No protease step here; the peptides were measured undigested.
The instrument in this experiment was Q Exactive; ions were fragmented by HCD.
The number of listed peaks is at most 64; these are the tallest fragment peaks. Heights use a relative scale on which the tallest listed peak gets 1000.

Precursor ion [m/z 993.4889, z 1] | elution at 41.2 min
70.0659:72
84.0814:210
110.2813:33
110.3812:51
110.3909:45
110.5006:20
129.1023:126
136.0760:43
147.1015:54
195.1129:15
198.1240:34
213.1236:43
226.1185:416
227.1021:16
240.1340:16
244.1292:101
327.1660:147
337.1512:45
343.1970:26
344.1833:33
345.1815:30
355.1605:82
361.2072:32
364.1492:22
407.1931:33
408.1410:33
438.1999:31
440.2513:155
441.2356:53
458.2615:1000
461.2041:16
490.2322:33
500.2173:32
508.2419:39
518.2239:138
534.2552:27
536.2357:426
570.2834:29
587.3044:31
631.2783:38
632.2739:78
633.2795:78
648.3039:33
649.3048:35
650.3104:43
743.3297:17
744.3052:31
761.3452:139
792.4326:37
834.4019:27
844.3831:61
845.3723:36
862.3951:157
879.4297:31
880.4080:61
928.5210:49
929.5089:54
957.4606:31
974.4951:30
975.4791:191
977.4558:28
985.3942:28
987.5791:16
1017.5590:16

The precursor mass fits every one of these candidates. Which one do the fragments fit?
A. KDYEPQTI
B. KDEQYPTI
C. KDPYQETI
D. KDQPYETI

A

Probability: 99%
Fragment annotation: y3 = 361.2072 | y4 = 458.2615 | y5 = 587.3044 | b2 = 244.1292 | b3 = 407.1931 | b4 = 536.2357 | b6 = 761.3452 | b7 = 862.3951 | y3-H2O = 343.1970 | y4-H2O = 440.2513 | y4-NH3 = 441.2356 | y5-NH3 = 570.2834 | b4-H2O = 518.2239 | b6-H2O = 743.3297 | b7-H2O = 844.3831 | b7-NH3 = 845.3723 | a4 = 508.2419 | a7 = 834.4019 | precursor-H2O = 975.4791 | int PQ-CO = 198.1240 | int PQ = 226.1185 | int EP = 227.1021 | int PQT = 327.1660 | int EPQ-H2O = 337.1512 | int EPQ = 355.1605 | int DYE = 408.1410 | imm. P = 70.0659 | imm. K-NH3 = 84.0814 | imm. Y = 136.0760